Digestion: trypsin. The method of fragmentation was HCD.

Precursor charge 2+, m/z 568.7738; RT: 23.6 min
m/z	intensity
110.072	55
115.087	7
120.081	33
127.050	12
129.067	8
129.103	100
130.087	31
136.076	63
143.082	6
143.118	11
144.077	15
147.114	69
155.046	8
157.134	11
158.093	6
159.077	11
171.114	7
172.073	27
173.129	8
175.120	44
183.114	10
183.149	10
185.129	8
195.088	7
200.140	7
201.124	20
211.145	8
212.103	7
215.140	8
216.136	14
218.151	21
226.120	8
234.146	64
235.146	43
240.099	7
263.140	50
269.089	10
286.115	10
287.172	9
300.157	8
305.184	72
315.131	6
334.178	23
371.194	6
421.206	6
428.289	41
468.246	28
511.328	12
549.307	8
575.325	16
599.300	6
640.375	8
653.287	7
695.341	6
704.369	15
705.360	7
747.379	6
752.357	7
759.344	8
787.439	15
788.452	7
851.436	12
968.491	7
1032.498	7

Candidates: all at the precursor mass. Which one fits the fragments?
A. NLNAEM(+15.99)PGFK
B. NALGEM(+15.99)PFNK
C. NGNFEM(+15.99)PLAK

Selected: C, NGNFEM(+15.99)PLAK.

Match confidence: secure
Explained peaks: {"immonium F": 120.081, "y1-H2O+": 129.103, "y1-NH3+": 130.087, "a2+": 144.077, "y1+": 147.114, "b2-NH3+": 155.046, "b2+": 172.073, "y2-H2O+": 200.140, "y2-NH3+": 201.124, "y2+": 218.151, "b3-NH3+": 269.089, "b3+": 286.115, "y4+": 428.289, "y5-CH4SO+": 511.328, "y5+": 575.325, "y6+": 704.369, "y7-CH4SO+": 787.439, "y7+": 851.436}